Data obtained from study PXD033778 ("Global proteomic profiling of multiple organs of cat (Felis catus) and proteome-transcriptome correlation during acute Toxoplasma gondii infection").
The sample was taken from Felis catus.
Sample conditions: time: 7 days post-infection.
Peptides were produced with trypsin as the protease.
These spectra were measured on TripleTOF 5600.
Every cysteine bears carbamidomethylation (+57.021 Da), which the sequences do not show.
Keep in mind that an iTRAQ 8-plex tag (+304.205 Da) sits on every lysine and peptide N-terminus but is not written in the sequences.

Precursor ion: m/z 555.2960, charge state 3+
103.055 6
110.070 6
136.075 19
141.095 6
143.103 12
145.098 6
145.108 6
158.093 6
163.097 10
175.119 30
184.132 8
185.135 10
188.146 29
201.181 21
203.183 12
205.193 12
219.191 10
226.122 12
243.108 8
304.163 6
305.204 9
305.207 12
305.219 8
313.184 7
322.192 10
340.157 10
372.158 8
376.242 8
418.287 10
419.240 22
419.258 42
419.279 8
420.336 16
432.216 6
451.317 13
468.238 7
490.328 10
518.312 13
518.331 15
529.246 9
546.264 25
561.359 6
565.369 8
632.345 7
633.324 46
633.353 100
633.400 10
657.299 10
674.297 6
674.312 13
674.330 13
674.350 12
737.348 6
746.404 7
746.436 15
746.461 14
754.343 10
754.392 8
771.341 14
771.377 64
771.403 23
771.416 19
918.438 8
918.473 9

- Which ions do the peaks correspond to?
  175.119 -> y1+, 304.163 -> y2+, 432.216 -> y3+, 546.264 -> y4+, 674.330 -> y5+, 771.377 -> y6+, 918.438 -> y7+, 419.258 -> b1+, 518.331 -> b2+, 633.353 -> b3+, 746.436 -> b4+, 158.093 -> y1-NH3+, 529.246 -> y4-NH3+, 657.299 -> y5-NH3+, 754.343 -> y6-NH3+, 490.328 -> a2+

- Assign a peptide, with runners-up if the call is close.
  NVDLFPQNQER
How sure: near certain, 99%

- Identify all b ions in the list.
  b1, b2, b3 and b4.

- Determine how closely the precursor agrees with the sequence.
  The expected m/z is 555.2950, making the error +1.8 ppm.

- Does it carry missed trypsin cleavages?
  None were missed.